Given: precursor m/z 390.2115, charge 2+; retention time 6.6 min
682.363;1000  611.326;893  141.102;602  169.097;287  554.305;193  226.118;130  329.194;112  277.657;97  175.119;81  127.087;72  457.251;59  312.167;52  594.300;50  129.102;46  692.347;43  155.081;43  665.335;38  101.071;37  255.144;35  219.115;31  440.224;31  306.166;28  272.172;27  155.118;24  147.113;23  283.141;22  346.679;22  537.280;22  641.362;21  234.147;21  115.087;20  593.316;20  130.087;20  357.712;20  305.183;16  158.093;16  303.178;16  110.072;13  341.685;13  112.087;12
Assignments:
- y1 +R, 175.119
- y2 +P, 272.172
- y3 +G, 329.194
- y5 +AG, 457.251
- y6 +P, 554.305
- y6(2+), 277.657
- y7 +G, 611.326
- y7(2+), 306.166
- b2 +AP, 169.097
- b3 +G, 226.118
- y1-NH3, 158.093
- y2-NH3, 255.144
- y3-NH3, 312.167
- y5-NH3, 440.224
- y6-NH3, 537.280
- y7-NH3, 594.300
- a2, 141.102
- int. PG-CO, 127.087
- int. PG, 155.081
- int. GPAG, 283.141
- R-NH3 immonium, 112.087
Assignment: APGPAGGPR (confidence 0.65); PAGPAGGPR (confidence 0.30)
Two adjacent residues could be the other way round.
Precursor neutral mass: 778.408 Da

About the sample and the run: Protease used: trypsin. Data were collected on Orbitrap Exploris 480.